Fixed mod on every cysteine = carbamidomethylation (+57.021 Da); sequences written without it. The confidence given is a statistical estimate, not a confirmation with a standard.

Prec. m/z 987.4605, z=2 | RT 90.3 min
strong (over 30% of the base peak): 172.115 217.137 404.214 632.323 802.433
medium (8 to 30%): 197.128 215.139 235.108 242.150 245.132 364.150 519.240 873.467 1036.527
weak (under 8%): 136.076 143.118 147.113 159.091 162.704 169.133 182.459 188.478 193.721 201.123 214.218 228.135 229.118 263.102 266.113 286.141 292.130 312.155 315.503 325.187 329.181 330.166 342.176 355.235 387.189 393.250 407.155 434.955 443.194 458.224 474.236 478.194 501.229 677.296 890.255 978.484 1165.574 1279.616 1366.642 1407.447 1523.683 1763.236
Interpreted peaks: 136.076 (imm(Y)) | 147.113 (y1) | 197.128 (internal-IT-H2O) | 201.123 (y2-NH3) | 215.139 (internal-IT) | 217.137 (a2) | 229.118 (internal-LD) | 235.108 (internal-FS) | 242.150 (internal-AGI) | 245.132 (b2) | 263.102 (internal-DF) | 286.141 (internal-LDG) | 292.130 (internal-YAG) | 329.181 (y3-H2O) | 330.166 (y3-NH3) | 355.235 (internal-AGIL) | 364.150 (internal-TDF) | 387.189 (y4-NH3) | 404.214 (y4) | 407.155 (internal-NEY) | 443.194 (b4-H2O) | 478.194 (internal-FSNE) | 501.229 (y5-H2O) | 519.240 (y5) | 632.323 (y6) | 677.296 (b6-H2O) | 802.433 (y8) | 873.467 (y9) | 1036.527 (y10) | 1165.574 (y11) | 1279.616 (y12) | 1366.642 (y13)
Likeliest peptide: MITDFSNEYAGILDGEAK
Estimated confidence: very high
Modified residues: none; Elemental formula: C86H132N20O31S; Monoisotopic mass: 1972.9088 Da; Precursor mass error: -1.2 ppm; Backbone bonds with an ion: 11 of 17; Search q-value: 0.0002; Protein's organism: Saccharomyces cerevisiae

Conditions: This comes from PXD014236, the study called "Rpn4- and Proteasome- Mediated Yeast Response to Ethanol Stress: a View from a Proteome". Sample origin: Saccharomyces cerevisiae. Experimental condition: medium: YPD. The peptides come from proteins digested with trypsin. Instrument for these spectra: Q Exactive HF.